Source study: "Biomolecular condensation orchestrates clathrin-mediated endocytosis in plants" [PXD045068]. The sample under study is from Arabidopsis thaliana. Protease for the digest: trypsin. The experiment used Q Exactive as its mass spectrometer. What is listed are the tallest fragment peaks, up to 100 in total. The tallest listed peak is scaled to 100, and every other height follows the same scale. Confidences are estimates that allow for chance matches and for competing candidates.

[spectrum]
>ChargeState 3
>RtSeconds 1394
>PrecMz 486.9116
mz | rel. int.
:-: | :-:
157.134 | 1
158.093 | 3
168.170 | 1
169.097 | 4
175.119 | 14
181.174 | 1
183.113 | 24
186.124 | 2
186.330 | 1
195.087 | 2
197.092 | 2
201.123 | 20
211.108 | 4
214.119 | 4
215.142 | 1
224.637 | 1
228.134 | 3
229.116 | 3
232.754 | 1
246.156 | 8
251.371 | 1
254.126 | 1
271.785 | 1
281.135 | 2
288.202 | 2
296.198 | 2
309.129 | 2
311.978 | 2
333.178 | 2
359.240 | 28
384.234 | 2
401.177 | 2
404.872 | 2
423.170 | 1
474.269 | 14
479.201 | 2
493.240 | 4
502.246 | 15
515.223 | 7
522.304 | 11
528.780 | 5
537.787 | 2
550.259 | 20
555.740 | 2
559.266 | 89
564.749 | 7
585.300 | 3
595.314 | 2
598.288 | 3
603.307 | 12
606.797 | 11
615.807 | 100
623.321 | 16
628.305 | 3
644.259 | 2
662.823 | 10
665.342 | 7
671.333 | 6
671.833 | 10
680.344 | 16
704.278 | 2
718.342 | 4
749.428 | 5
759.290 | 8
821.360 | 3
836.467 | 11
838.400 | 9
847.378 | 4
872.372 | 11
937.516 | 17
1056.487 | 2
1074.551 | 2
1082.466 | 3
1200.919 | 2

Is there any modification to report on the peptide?
No.

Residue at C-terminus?
Arginine, R.

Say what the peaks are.
158.09	y(1)-NH3
175.12	y(1)
201.12	a(2)
211.11	b(2)-H2O
228.13	internal IN
229.12	b(2)
246.16	y(2)
359.24	y(3)
384.23	internal INR
401.18	internal RED
474.27	y(4)
493.24	b(8)++
502.25	y(8)++
515.22	internal NRED
550.26	y(9)-H2O++
559.27	y(9)++
585.30	y(5)-H2O
595.31	b(5)-NH3
598.29	b(10)-H2O++
603.31	y(5)
606.80	y(10)-H2O++
615.81	y(10)++
665.34	y(11)++
718.34	y(6)
838.40	b(7)-H2O
847.38	y(7)
1082.47	b(9)-H2O

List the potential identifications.
EVINREDEDIAR
Estimated probability: 99%

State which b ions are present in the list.
b2 and b8.

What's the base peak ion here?
Peak m/z 615.807 -> y(10)++: the last 10 residues (INREDEDIAR), charge 2+.

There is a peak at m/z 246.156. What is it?
What appears at m/z 246.156 is y(2), namely the last 2 residues (AR), charge 1+.

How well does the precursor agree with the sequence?
The error is +1.3 ppm, given a calculated m/z of 486.9110.